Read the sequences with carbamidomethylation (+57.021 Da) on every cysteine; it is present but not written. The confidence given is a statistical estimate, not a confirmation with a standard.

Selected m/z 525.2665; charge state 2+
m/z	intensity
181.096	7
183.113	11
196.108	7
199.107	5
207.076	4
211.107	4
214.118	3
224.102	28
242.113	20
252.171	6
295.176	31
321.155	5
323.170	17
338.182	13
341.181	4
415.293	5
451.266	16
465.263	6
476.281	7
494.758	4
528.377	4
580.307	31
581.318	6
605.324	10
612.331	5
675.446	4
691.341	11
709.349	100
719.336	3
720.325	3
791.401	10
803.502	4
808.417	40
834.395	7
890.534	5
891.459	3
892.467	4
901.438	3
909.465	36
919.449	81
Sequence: (carb)-PTVEELYR
Assignment confidence: confident, 99%
Formula: C46H72N12O16
Mass error: -0.5 ppm
Bonds covered: 6 of 7
Observed mass: 1048.518 Da
Residues the ladder does not order: Y7-R8
Peak assignments:
338.182 y2
451.266 y3
580.307 y4
709.349 y5
808.417 y6
909.465 y7
242.113 b2
341.181 b3
321.155 y2-NH3
691.341 y5-H2O
891.459 y7-H2O
224.102 b2-H2O
323.170 b3-H2O
214.118 a2

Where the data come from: The sample derives from Homo sapiens. The sample: strain: BT-474; material: cultured breast cancer cells; extract: full proteome, hydrophilic strong anion exchange fractionation; fraction: 14. enzyme=trypsin. Ions fragmented via HCD.